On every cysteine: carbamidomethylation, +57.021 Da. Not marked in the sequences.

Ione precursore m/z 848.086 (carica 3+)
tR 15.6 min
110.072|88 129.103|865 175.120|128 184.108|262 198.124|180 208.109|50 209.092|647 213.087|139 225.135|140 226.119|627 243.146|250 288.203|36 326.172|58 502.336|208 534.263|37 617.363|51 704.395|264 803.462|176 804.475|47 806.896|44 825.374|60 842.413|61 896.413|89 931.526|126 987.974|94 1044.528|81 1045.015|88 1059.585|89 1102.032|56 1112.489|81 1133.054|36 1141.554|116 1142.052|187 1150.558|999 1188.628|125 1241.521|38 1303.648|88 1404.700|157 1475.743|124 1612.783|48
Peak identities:
| m/z | ion |
|---|---|
| 175.120 | y1+ |
| 288.203 | y2+ |
| 502.336 | y4+ |
| 617.363 | y5+ |
| 704.395 | y6+ |
| 803.462 | y7+ |
| 931.526 | y8+ |
| 1059.585 | y9+ |
| 1188.628 | y10+ |
| 1303.648 | y11+ |
| 1404.700 | y12+ |
| 1475.743 | y13+ |
| 1612.783 | y14+ |
| 806.896 | y14++ |
| 987.974 | y18++ |
| 1044.528 | y19++ |
| 1102.032 | y20++ |
| 1150.558 | y21++ |
| 243.146 | b2+ |
| 534.263 | b10++ |
| 1141.554 | y21-H2O++ |
| 1142.052 | y21-NH3++ |
| 225.135 | b2-H2O+ |
| 226.119 | b2-NH3+ |
| 842.413 | p-NH3+++ |
| 213.087 | internal PD |
| 326.172 | internal PDI |
| 110.072 | imm H |
Proposed peptide: NKPDISTSSHATDEQQVSDTLIR 0.99
Modifications: none; Monoisotopic mass: 2541.2307 Da; Share of listed intensity explained: 65%; Protein match: Osmiophilic body protein G377 (PF3D7_1250100, Q8I4T3); Residues: 1384-1406; Neutral mass: 2541.236 Da

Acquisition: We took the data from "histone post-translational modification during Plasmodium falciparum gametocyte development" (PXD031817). The sample was prepared from Plasmodium falciparum 3D7. Sample details: strain: 3D7; material: gametocytes; extract: acid-extracted histones, in-gel digest. The peptides come from proteins digested with trypsin. Acquisition instrument: Q Exactive Plus.